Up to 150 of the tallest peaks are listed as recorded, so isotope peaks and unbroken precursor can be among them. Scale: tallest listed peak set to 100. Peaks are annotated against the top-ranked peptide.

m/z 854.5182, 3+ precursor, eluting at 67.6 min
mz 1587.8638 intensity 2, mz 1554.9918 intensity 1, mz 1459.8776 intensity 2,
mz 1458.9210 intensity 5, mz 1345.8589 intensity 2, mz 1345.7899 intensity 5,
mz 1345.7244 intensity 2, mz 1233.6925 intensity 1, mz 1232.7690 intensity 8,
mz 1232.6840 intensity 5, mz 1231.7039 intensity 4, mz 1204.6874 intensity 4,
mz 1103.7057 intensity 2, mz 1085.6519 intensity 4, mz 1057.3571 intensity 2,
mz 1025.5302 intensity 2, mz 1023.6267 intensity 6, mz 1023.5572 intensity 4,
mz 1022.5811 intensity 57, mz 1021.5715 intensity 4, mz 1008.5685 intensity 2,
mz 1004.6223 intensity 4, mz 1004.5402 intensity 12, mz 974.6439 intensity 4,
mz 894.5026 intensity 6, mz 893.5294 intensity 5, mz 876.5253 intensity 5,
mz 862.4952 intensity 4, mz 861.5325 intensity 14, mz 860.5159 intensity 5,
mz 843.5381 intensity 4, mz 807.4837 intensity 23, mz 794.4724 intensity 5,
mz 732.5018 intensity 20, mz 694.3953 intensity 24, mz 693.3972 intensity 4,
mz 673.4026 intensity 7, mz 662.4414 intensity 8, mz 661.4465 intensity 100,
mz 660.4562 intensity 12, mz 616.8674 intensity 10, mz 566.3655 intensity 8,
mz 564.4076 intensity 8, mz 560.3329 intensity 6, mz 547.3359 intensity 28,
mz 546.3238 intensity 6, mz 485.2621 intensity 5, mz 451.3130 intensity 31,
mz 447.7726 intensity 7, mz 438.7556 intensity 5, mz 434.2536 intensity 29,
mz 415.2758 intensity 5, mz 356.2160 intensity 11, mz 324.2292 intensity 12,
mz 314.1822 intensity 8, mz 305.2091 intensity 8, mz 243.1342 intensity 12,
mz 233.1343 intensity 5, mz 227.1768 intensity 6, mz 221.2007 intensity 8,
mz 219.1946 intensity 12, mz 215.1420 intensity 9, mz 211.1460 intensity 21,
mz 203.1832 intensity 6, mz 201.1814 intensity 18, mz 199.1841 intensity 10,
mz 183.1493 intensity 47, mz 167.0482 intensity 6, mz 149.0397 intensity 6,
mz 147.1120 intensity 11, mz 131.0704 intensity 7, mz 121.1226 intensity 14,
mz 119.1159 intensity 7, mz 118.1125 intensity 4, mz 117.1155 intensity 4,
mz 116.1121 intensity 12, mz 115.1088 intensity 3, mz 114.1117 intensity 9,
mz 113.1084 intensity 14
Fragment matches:
* 661.4465 = y3
* 1022.5811 = b6
* 451.3130 = y1
* 434.2536 = b1
* 547.3359 = b2
* 694.3953 = b3
* 807.4837 = b4
* 732.5018 = y4
* 861.5325 = y5
* 113.1084 = reporter ion
* 121.1226 = reporter ion
* 116.1121 = reporter ion
* 243.1342 = internal LE
* 356.2160 = internal LLE
* 114.1117 = reporter ion
* 305.2091 = tag ion
* 564.4076 = y2
* 119.1159 = reporter ion
* 894.5026 = b5
* 876.5253 = b5-H2O
* 1345.7899 = b9
* 118.1125 = reporter ion
* 117.1155 = reporter ion
* 843.5381 = y5-H2O
* 1085.6519 = y7-H2O
* 115.1088 = reporter ion
Top hit: [iTRAQ8plex]-EIFLSQPILLELEAPLK[iTRAQ8plex]
Confidence in the match: 99%
Alternatives: n/a
PTMs: an iTRAQ 8-plex tag on the N-terminus and an iTRAQ 8-plex tag on K17; Calculated mass: 2560.5341 Da; Error: -0.5 ppm; Bonds covered: 12 of 16; Neutral mass: 2560.533 Da; Order taken from the database: P7-L9, L10-L12

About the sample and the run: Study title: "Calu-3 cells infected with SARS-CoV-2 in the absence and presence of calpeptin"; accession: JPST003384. The sample under study is from Homo sapiens. The digestion used trypsin. The mass spectrometer was TripleTOF 5600.